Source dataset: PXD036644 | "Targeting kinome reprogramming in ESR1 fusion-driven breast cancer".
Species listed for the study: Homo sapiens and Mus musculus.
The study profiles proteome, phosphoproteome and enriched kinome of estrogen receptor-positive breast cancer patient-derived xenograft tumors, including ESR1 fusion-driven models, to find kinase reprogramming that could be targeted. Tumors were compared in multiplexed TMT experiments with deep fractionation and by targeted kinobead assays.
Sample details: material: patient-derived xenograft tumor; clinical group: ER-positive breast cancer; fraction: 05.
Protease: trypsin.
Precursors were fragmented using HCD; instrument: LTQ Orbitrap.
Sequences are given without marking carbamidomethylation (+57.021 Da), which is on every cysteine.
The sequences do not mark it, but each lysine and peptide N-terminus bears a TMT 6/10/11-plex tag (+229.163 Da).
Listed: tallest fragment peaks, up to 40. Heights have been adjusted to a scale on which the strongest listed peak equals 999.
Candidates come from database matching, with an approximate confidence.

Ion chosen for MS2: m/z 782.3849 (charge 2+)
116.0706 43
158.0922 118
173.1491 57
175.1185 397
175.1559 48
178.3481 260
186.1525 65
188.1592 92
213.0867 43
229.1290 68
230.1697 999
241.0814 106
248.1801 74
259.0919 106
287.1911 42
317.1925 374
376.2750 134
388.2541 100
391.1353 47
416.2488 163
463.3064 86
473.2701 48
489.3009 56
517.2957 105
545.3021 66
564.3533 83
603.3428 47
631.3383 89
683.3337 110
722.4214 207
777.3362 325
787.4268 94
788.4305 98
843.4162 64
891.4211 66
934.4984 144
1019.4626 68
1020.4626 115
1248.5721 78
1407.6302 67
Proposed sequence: GCGGTDIELDAAR
Certainty: 90%
PTMs: only the fixed ones; Monoisotopic mass: 1562.7562 Da; Precursor mass error: -0.6 ppm; Intensity explained: 48%; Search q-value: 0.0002; Neutral mass: 1562.755 Da; Residues the ladder does not order: C2-D6, I7-E8, L9-D10
Peaks accounted for:
  158.09 y1-NH3
  175.12 y1
  229.13 y2-NH3
  230.17 whole tag
  287.19 b1
  317.19 y3
  545.30 y5
  777.34 b6
  787.43 y7
  1019.46 b8